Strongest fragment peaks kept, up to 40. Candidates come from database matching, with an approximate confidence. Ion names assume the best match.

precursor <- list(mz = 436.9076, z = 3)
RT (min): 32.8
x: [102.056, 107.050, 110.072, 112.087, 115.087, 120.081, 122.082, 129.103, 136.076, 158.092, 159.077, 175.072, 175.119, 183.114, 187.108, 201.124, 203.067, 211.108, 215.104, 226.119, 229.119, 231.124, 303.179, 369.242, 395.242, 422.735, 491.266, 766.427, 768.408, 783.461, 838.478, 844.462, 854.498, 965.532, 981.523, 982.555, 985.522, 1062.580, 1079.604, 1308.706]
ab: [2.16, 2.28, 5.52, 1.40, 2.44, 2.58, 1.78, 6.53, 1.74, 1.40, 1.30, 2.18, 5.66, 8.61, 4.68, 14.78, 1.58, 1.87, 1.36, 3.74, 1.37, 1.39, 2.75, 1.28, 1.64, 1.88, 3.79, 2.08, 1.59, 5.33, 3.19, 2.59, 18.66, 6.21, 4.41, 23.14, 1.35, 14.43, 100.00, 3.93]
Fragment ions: 102.056: imm(E) | 110.072: imm(H) | 112.087: imm(R-NH3) | 158.092: y1-NH3 | 175.119: y1 | 187.108: a2 | 215.104: b2 | 303.179: y3 | 422.735: y8^2 | 491.266: y9^2 | 844.462: y8 | 981.523: y9 | 1308.706: prec
Peptide candidates:
1) DVLHAENVKAGR (confidence 90%)
PTMs: none
Monoisotopic mass: 1307.6946 Da
Precursor error: +4.9 ppm
Intensity explained: 15%
Backbone bonds with an ion: 5 of 11
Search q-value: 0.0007
Measured neutral mass: 1307.701 Da
Order not shown by the fragments: D1-V2, A5-K9, A10-G11

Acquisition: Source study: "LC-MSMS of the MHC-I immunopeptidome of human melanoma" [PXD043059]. Derived from Homo sapiens. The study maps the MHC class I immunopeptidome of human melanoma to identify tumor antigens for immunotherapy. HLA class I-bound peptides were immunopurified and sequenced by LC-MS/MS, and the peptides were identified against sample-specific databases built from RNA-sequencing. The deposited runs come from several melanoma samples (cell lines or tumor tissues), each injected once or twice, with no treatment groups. Conditions of this sample: extract: MHC class I immunoprecipitated peptides. The experiment did not involve protease digestion of the sample. Acquisition instrument: orbitrap.